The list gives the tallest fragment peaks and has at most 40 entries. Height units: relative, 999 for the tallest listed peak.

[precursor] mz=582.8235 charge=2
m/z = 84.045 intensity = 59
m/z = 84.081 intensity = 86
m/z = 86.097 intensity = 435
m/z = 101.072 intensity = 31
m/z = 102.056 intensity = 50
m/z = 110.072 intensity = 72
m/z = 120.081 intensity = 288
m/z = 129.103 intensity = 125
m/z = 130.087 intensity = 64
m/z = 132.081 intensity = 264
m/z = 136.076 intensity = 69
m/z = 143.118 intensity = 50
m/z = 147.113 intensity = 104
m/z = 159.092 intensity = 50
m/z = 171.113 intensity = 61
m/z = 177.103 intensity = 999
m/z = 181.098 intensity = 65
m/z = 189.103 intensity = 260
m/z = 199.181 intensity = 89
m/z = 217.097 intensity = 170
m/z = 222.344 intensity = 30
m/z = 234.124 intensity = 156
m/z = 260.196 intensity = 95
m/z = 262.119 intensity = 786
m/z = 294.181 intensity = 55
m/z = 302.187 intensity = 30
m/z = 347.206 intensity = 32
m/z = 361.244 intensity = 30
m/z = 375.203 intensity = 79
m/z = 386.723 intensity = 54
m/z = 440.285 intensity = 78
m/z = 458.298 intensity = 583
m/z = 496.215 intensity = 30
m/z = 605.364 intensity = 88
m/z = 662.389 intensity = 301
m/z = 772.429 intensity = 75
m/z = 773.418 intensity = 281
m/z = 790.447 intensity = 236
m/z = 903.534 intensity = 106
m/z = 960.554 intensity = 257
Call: (cam)-FGIQGFPTLK (confidence 85%)
Chemical formula: C56H85N13O14 | Calculated mass: 1163.6339 Da | Precursor error: -1.2 ppm | Explained intensity: 83% | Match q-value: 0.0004 | Residues the ladder does not order: none
Marked peaks: 84.05 imm(Q-NH3) | 84.08 imm(K-NH3) | 86.10 imm(L/I) | 101.07 imm(Q) | 120.08 imm(F) | 129.10 y1-H2O | 130.09 y1-NH3 | 143.12 internal GI-CO | 147.11 y1 | 171.11 internal GI | 177.10 a1 | 234.12 a2 | 260.20 y2 | 262.12 b2 | 294.18 y5-H2O 2+ | 347.21 a3 | 361.24 y3 | 375.20 b3 | 386.72 y7-H2O 2+ | 440.29 y4-H2O | 458.30 y4 | 605.36 y5 | 662.39 y6 | 772.43 y7-H2O | 773.42 y7-NH3 | 790.45 y7 | 903.53 y8 | 960.55 y9

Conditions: Sample species: Verticillium dahliae JR2. Experimental condition: strain: JR2; material: mycelium; medium: potato dextrose medium; time: 72 h growth; extract: GFP-Trap affinity pull-down. The protease here was trypsin. Spectra from Q Exactive HF. Processing: isotope clusters collapsed and converted to charge 1; other peaks left as measured.